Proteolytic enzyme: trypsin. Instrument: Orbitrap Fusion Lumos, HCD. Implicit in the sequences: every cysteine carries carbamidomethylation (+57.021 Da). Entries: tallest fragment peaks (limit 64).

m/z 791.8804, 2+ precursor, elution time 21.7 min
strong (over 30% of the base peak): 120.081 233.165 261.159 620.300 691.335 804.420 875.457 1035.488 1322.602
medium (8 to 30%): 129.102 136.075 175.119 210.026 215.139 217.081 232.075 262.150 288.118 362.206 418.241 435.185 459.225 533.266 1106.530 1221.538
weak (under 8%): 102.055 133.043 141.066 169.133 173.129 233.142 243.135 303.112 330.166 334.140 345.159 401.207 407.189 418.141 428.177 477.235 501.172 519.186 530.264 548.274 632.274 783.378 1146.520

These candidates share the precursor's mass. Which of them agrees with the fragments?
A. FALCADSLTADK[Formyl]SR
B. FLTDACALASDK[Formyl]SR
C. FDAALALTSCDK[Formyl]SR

FLTDACALASDK[Formyl]SR, listed as B.

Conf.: high
Fragment annotation:
120.081  immonium F
133.043  immonium C(cam)
175.119  y1+
215.139  internal-LT
217.081  internal-TD
232.075  internal-AC
233.165  a2+
261.159  b2+
262.150  y2+
288.118  internal-TDA
303.112  internal-ACA
330.166  internal-LTD
345.159  internal-CAL
362.206  b3+
418.141  internal-DACA
418.241  y3+
459.225  b4-H2O+
477.235  b4+
530.264  b5-H2O+
533.266  y4+
548.274  b5+
620.300  y5+
691.335  y6+
804.420  y7+
875.457  y8+
1035.488  y9+
1106.530  y10+
1221.538  y11+
1322.602  y12+